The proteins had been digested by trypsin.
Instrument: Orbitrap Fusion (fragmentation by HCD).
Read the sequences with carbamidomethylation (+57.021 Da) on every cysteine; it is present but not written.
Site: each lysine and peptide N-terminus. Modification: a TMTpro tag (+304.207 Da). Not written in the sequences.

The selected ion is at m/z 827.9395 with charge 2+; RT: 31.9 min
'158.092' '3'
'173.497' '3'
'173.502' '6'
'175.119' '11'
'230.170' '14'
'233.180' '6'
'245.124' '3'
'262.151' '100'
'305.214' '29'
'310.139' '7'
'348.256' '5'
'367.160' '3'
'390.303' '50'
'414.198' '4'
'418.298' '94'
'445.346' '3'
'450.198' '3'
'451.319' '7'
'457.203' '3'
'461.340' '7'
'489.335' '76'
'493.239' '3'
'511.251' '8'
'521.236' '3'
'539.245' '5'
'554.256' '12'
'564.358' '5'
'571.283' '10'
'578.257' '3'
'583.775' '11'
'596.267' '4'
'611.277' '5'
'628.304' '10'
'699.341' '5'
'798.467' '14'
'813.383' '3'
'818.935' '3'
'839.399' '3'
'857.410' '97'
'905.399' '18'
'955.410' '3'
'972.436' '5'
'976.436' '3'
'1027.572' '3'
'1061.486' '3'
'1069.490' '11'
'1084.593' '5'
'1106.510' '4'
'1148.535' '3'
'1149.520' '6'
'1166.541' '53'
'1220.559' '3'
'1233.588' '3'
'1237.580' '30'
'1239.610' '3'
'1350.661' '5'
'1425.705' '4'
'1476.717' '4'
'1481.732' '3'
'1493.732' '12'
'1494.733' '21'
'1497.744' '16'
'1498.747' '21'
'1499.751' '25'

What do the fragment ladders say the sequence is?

The precursor at m/z 827.9395 with charge 2+ has a neutral mass of 1653.864 Da.

y ladder, read from the C-terminal end, beginning with water plus a proton (19.018):
y1 175.119: +156.101 = R
y2 262.151: +87.032 = S
y? 571.283: +309.132 = residues left unassigned
y? 628.304: +57.021 = G
y? 699.341: +71.037 = A
y? 857.410: +158.069 = a gap that could be A + S, or G + T
y? 972.436: +115.026 = D
y? 1069.490: +97.054 = P
y? 1166.541: +97.051 = P
y? 1237.580: +71.039 = A
How far from the last y ion to MH+? 417.29 = L/I with the terminal +304.21

The b ions, taken from the N-terminus, build up from a proton (1.007):
b1 418.298: +417.291 = L/I with the terminal +304.21
b2 489.335: +71.037 = A
b? 798.467: +309.132 = residues left unassigned
b? 1027.572: +229.105 = a gap that could be Q + T
b? 1084.593: +57.021 = G

Sequence with mass gaps: LAPPD(158.069 Da)AG(309.132 Da)SR. Any L could be I.

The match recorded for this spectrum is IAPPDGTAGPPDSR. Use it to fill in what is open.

158.069 Da is GT, whose residues add up to 158.069.
309.132 Da is PPD, whose residues add up to 309.132.
Peptide mass: 1653.865 Da (calculated).

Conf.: 99%
Ion assignments:
  262.151 y(2)+
  857.410 y(9)+
  418.298 b(1)+
  489.335 b(2)+
  1166.541 y(12)+
  390.303 a(1)+
  1237.580 y(13)+
  305.214 cleaved tag
  798.467 b(5)+
  554.256 y(5)-NH3+
  1069.490 y(11)+
  175.119 y(1)+
  583.775 y(12)++
  571.283 y(5)+
  628.304 y(6)+
  310.139 int. PPD
  461.340 a(2)+
  1149.520 y(12)-NH3+
  1084.593 b(9)+
  539.245 int. PPDGTA
  972.436 y(10)+
  699.341 y(7)+
  611.277 y(6)-NH3+
  1148.535 y(12)-H2O+
  367.160 int. PPDG
  955.410 y(10)-NH3+
  158.092 y(1)-NH3+
  818.935 precursor-H2O++
  839.399 y(9)-H2O+
  1027.572 b(8)+
  457.203 y(4)-NH3+
  1220.559 y(13)-NH3+
  245.124 y(2)-NH3+